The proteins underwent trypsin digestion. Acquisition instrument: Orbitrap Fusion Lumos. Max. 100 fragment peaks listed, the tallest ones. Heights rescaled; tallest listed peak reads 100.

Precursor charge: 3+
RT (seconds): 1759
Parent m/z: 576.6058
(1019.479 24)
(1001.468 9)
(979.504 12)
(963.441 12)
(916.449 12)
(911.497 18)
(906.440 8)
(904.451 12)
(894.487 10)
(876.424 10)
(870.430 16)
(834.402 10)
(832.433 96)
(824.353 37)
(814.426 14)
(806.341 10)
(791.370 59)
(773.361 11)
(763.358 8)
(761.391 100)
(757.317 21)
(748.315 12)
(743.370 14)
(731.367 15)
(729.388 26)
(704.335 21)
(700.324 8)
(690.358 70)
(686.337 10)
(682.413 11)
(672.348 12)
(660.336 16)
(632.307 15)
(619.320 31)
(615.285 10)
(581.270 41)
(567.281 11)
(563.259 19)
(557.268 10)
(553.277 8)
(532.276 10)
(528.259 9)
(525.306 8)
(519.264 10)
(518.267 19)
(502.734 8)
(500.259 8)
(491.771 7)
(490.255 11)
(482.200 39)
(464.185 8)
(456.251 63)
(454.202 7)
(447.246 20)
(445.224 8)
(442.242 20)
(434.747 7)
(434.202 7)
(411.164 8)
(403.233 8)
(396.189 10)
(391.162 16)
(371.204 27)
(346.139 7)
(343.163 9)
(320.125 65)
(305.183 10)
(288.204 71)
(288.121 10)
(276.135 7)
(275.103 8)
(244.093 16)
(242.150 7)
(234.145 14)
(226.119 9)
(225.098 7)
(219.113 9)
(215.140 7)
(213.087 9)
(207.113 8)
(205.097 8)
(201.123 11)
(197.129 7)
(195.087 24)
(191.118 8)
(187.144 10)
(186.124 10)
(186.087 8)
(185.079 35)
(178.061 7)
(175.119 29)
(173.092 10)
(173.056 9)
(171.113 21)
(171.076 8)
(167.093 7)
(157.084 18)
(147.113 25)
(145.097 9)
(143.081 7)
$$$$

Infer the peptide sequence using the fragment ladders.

The precursor ion (m/z 576.6058, charge 3+) has a neutral mass of 1726.796 Da.

Reading from the C-terminal end, the y series starts at water plus a proton (19.018):
y1 147.113: +128.095 = K
y3 305.183: +158.070 = possibly A + S, or G + T
y4 442.242: +137.059 = H
y5 557.268: +115.026 = D
y6 704.335: +147.067 = F
y7 791.370: +87.035 = S
y8 904.451: +113.081 = L/I
y9 1019.479: +115.028 = D
What is left from the last y ion to MH+: 708.32 = a gap, left open

The b series goes from the N-terminus, and its starting value is a proton (1.007):
b2 195.087: +194.080 = possibly G + H
b4 411.164: +216.077 = possibly D + T, or E + S
b5 482.200: +71.036 = A
b6 581.270: +99.070 = V
b8 824.353: +243.083 = possibly D + Q, or E + N, or G + W

Across the two ladders, b 581.270 to the complement of y 1019.479: 128.06 = Q

What the steps support is <194.080><216.077>AVQDLSFDH<158.070>K; they leave the rest open. I and L are not distinguished.

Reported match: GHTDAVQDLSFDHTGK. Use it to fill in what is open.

194.080 Da is GH, whose residues add up to 194.080.
216.077 Da is TD, whose residues add up to 216.075.
158.070 Da is TG, whose residues add up to 158.069.
The whole peptide comes to 1726.791 Da, against 1726.796 measured.

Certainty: 0.99
Fragment matches: 147.113 [y_1], 167.093 [a_2], 186.124 [y_2-H2O], 195.087 [b_2], 288.121 [int(TDA)], 305.183 [y_3], 343.163 [int(VQD)], 396.189 [y_7++], 411.164 [b_4], 442.242 [y_4], 454.202 [a_5], 464.185 [b_5-H2O], 482.200 [b_5], 553.277 [a_6], 557.268 [y_5], 563.259 [b_6-H2O], 581.270 [b_6], 704.335 [y_6], 773.361 [y_7-H2O], 791.370 [y_7], 806.341 [b_8-H2O], 824.353 [b_8], 904.451 [y_8], 1001.468 [y_9-H2O], 1019.479 [y_9]